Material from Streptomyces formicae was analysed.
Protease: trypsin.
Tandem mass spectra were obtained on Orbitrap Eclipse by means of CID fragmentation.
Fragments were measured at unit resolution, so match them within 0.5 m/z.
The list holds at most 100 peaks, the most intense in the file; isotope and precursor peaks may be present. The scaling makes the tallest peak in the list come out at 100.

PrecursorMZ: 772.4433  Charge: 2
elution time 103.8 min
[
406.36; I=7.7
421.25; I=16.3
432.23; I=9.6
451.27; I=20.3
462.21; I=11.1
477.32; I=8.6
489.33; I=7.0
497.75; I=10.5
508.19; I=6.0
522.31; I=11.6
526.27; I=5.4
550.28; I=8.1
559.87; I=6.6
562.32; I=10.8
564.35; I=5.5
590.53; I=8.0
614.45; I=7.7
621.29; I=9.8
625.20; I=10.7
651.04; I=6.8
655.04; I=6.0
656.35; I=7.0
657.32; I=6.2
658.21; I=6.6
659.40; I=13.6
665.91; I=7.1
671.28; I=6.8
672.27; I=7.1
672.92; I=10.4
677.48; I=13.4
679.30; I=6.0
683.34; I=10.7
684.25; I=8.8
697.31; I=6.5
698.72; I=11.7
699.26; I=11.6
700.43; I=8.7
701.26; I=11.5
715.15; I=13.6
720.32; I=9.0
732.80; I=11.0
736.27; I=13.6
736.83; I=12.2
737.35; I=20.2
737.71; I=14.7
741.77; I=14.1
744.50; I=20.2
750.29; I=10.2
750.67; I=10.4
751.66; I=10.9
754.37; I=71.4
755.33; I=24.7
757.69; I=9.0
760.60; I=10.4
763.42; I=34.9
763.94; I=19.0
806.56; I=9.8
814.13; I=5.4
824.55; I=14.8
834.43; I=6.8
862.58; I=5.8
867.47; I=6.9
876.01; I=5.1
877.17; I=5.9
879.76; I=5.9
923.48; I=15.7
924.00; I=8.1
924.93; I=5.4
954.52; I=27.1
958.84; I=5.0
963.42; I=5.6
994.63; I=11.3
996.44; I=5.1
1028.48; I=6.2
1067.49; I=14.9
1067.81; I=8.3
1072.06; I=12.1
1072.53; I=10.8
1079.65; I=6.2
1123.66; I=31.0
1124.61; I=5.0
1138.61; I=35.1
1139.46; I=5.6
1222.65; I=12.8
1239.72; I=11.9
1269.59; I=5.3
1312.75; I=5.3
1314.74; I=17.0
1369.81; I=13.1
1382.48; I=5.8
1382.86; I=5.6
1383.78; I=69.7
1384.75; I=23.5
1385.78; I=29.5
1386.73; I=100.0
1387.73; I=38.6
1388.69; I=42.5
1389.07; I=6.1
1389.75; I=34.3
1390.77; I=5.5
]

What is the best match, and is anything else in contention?
(+304.21)-TALSFVAEVFR
Conf.: secure

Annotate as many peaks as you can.
406.36,b1
421.25,y3
477.32,b2
550.28,y4
562.32,a3
621.29,y5
659.40,b4-H2O
677.48,b4
720.32,y6
763.42,precursor-H2O++
806.56,b5-H2O
824.55,b5
867.47,y7
923.48,b6
954.52,y8
994.63,b7
1067.49,y9
1123.66,b8
1124.61,b8 isotope
1138.61,y10
1139.46,y10 isotope
1222.65,b9
1369.81,b10

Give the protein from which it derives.
Putative membrane protein (KY5_6872, A0A291QJA1), residues 328 to 338.

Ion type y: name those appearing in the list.
y3, y4, y5, y6, y7, y8, y9 and y10.

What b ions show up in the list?
b1, b2, b4, b5, b6, b7, b8, b9 and b10.